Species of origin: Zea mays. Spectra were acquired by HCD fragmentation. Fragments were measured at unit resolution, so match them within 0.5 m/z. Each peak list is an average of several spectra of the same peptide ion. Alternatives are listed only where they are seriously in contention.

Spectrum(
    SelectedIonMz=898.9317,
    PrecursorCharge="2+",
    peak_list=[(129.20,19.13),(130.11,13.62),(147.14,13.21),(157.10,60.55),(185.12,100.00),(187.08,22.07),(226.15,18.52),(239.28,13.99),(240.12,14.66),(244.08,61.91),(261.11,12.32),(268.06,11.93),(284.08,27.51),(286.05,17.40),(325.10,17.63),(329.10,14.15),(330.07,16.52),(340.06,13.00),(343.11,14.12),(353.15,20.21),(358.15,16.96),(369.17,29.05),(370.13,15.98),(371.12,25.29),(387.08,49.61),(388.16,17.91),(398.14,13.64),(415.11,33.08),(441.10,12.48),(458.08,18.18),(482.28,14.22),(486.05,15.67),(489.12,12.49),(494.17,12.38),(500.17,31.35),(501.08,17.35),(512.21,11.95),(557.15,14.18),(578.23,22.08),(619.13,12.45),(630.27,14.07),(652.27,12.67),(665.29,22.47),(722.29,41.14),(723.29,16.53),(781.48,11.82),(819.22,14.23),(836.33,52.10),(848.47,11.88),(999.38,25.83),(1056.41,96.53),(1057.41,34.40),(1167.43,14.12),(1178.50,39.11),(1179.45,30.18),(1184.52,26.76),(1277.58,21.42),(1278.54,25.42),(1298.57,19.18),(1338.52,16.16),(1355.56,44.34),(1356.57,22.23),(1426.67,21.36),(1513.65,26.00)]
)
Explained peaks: y1 at 147.14, a2 at 157.10, b2 at 185.12, y2-H2O at 226.15, y2 at 244.08, b3 at 284.08, y3-H2O at 340.06, a4 at 343.11, b4-H2O at 353.15, y3 at 358.15, b4 at 371.12, y4-NH3 at 398.14, y4 at 415.11, y9++ at 500.17, y5 at 578.23, y6 at 665.29, y7 at 722.29, y8-NH3 at 819.22, y8 at 836.33, y9 at 999.38, y10 at 1056.41, y10 isotope at 1057.41, y11-NH3 at 1167.43, y11 at 1184.52, y12 at 1298.57, y13-NH3 at 1338.52, y13 at 1355.56, y13 isotope at 1356.57, y14 at 1426.67, y15 at 1513.65
Suggested sequence: AIVSAGNQGYNGSYGNPK [0.99]
Modified residues: none; Calculated monoisotopic mass: 1795.8489 Da; Bonds covered: 16 of 17; Order not fixed by the main ion series: A1-I2